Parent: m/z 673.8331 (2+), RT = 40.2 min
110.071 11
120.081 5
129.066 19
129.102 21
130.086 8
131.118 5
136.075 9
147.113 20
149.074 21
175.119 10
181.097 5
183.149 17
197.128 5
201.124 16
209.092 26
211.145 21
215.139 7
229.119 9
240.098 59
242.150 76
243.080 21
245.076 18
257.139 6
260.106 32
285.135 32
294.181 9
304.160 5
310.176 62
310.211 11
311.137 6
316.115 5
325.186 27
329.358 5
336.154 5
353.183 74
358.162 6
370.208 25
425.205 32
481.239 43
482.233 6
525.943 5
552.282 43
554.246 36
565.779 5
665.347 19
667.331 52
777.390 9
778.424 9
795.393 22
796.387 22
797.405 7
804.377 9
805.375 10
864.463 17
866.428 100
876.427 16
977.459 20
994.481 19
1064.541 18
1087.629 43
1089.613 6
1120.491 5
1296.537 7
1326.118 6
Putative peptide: (pyro)-QQLQAQLEDYK
Probability correct: 99%
Error: +0.2 ppm | Matched intensity: 60% | Bond coverage: 9 of 10 | Organism: Homo sapiens | Neutral mass: 1345.652 Da
Interpreted peaks:
110.071 11 unassigned
120.081 5 unassigned
129.066 19 unassigned
129.102 21 y1-H2O
130.086 8 y1-NH3
131.118 5 unassigned
136.075 9 immonium Y
147.113 20 y1
149.074 21 unassigned
175.119 10 unassigned
181.097 5 unassigned
183.149 17 unassigned
197.128 5 unassigned
201.124 16 unassigned
209.092 26 unassigned
211.145 21 unassigned
215.139 7 unassigned
229.119 9 unassigned
240.098 59 b2
242.150 76 QL internal
243.080 21 unassigned
245.076 18 ED internal
257.139 6 unassigned
260.106 32 unassigned
285.135 32 unassigned
294.181 9 unassigned
304.160 5 unassigned
310.176 62 y2
310.211 11 unassigned
311.137 6 unassigned
316.115 5 unassigned
325.186 27 a3
329.358 5 unassigned
336.154 5 b3-NH3
353.183 74 b3
358.162 6 LED internal
370.208 25 QLQ internal
425.205 32 y3
481.239 43 b4
482.233 6 unassigned
525.943 5 unassigned
552.282 43 b5
554.246 36 y4
565.779 5 unassigned
665.347 19 unassigned
667.331 52 y5
777.390 9 y6-H2O
778.424 9 unassigned
795.393 22 y6
796.387 22 unassigned
797.405 7 unassigned
804.377 9 unassigned
805.375 10 unassigned
864.463 17 unassigned
866.428 100 y7
876.427 16 unassigned
977.459 20 y8-NH3
994.481 19 y8
1064.541 18 unassigned
1087.629 43 unassigned
1089.613 6 unassigned
1120.491 5 unassigned
1296.537 7 unassigned
1326.118 6 unassigned

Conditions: The biological material was derived from Homo sapiens. Fragmentation: HCD.